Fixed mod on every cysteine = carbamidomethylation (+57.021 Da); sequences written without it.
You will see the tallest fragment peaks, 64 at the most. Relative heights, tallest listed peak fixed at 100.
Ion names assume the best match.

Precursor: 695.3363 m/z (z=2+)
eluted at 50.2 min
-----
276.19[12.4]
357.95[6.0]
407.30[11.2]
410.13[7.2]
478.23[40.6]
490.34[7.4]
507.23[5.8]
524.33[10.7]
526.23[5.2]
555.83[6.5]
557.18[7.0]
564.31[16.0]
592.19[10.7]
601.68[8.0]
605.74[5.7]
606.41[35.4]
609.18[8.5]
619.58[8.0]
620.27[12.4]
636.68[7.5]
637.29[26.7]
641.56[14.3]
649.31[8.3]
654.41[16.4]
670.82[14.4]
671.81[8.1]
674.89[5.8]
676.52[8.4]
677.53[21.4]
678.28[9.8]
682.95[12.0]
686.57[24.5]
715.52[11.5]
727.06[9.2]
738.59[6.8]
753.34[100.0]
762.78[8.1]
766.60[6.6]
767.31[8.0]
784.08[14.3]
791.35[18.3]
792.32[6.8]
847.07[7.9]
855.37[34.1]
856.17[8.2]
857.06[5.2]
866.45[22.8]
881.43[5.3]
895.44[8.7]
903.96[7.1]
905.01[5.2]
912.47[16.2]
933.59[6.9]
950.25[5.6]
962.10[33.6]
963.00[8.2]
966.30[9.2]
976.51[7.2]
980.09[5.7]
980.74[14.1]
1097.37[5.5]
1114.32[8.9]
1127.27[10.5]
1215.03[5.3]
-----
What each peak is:
y6 753.34
y4 478.23
y5 606.41
b5 637.29
parent-H2O++ 686.57
y7 866.45
b7 912.47
y9++ 564.31
y8 980.74
y2 276.19
b5-NH3 620.27
y3 407.30
b4 524.33
b8-NH3 966.30
b9 1114.32
b7-NH3 895.44
b6-NH3 767.31
b3 410.13
b4-NH3 507.23
b9-NH3 1097.37
Call: FDFNLFQAMTR
ID confidence: firm
Modified residues: none | Molecular formula: C64H92N16O17S | Monoisotopic mass: 1388.6547 Da | Mass error: +2.4 ppm | Share of listed intensity explained: 48% | Source protein: Alanine--tRNA ligase (alaS, A0A5D0WUJ6) | Location: 598-608 | Protein's organism: Acetobacterium wieringae | Precursor neutral mass: 1388.658 Da | Residues the ladder does not order: F1-D2, T10-R11

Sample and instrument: The study's record names Acetobacterium wieringae and Anaerotignum neopropionicum DSM 3847. Experimental condition: strain: Acetobacterium wieringae strain JM + Anaerotignum neopropionicum DSM 3847; material: cell pellet; treatment: carbon monoxide with 20 mM acetate; medium: basal medium with 1 mM formate, 0.1 g/L yeast extract, 20 mM acetate, CO/N2/CO2 (50:30:20) headspace; time: day 4; extract: SDS lysate, in-gel trypsin digest; fraction: gel slice 1. The protease here was trypsin. Measured on LTQ Orbitrap (CID). Expect fragment mass errors of up to 0.5 m/z.